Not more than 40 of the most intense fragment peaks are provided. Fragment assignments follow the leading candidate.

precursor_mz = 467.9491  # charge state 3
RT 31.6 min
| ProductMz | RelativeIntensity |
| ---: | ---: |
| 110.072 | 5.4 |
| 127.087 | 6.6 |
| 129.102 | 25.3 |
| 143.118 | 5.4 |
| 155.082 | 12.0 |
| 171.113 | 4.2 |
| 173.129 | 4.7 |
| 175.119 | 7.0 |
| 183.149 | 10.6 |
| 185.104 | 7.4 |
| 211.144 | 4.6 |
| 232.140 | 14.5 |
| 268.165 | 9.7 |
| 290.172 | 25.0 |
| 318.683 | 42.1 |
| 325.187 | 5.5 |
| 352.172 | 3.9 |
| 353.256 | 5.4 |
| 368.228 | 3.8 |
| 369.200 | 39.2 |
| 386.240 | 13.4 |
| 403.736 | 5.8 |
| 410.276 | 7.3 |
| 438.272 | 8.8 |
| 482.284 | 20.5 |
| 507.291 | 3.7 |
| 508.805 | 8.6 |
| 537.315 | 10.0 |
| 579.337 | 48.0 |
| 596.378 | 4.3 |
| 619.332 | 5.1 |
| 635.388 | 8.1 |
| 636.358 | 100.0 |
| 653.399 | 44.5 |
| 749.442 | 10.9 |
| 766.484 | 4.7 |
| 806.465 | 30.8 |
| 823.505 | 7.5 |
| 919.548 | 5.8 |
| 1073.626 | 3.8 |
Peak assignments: 110.072 (Imm-H), 127.087 (internal GP-CO), 143.118 (internal LG-CO), 155.082 (internal GP), 171.113 (internal LG), 175.119 (y1), 183.149 (internal PL-CO), 185.104 (y3++), 211.144 (internal PL), 232.140 (y2), 268.165 (internal LGP), 290.172 (y5++), 318.683 (y6++), 325.187 (internal GPLG), 352.172 (y3-NH3), 368.228 (b4-H2O), 369.200 (y3), 386.240 (b4), 403.736 (y8++), 438.272 (internal PLGIG), 482.284 (y4), 508.805 (y10++), 537.315 (y11++), 579.337 (y5), 596.378 (b6), 619.332 (y6-NH3), 635.388 (b7-H2O), 636.358 (y6), 653.399 (b7), 749.442 (y7), 766.484 (b8), 806.465 (y8), 823.505 (b9), 919.548 (y9), 1073.626 (y11)
Match: KSLGPLGIGPLHGR
Estimated confidence: 0.99
Other contenders: none close
Chemical formula: C63H108N20O16
Mass error: +0.2 ppm
Bonds covered: 11 of 13

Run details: The sample: run type: standard. The method of fragmentation was HCD. Origin: chemical peptide synthesis.